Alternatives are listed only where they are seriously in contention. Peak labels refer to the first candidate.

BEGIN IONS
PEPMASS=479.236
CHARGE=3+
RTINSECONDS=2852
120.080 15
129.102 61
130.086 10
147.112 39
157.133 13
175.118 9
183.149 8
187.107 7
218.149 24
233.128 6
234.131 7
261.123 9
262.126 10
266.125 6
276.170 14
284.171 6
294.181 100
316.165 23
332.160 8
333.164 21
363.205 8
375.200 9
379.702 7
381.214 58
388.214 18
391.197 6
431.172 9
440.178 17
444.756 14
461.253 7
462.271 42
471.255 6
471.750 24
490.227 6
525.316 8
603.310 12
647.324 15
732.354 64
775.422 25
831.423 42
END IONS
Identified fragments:
mz,ion
147.112,y1 +K
284.171,y2 +H
525.316,y4 +LQ
266.125,b2 +HQ
129.102,y1-H2O
130.086,y1-NH3
Rank 1: HQTNDDSLLQHK 0.90
Mods: none; Molecular formula: C59H94N20O22; Calculated monoisotopic mass: 1434.6852 Da; Matched intensity: 16%; Precursor neutral mass: 1434.686 Da; Order taken from the database: H1-Q2, T3-L8, L9-Q10

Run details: The sample: organism: Saccharomyces cerevisiae. Digest: trypsin. Precursors were fragmented using HCD.